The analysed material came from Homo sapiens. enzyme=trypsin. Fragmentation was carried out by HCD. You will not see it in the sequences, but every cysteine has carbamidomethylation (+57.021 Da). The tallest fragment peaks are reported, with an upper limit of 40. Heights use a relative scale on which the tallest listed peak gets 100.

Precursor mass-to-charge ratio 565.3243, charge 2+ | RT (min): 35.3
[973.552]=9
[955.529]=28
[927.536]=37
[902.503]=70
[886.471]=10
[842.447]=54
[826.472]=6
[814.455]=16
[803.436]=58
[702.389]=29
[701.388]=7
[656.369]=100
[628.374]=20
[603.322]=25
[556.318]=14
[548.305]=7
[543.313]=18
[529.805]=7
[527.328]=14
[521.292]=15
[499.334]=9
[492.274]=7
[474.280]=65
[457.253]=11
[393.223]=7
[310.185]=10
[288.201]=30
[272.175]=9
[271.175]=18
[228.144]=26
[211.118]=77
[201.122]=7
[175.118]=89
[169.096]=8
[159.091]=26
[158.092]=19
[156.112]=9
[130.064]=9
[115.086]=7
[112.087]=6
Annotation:
175.118  y1
288.201  y2
474.280  y3
603.322  y4
702.389  y5
803.436  y6
902.503  y7
529.805  y8^2
228.144  b2
527.328  b5
656.369  b6
842.447  b7
955.529  b8
158.092  y1-NH3
271.175  y2-NH3
457.253  y3-NH3
521.292  y8-NH3^2
211.118  b2-NH3
310.185  b3-NH3
499.334  a5
628.374  a6
814.455  a7
927.536  a8
556.318  p-H2O^2
201.122  int. VT
112.087  imm R-NH3
159.091  imm W
Hits:
- ARVTVEWLR [99%]
Error: -5.6 ppm; Order not shown by the fragments: none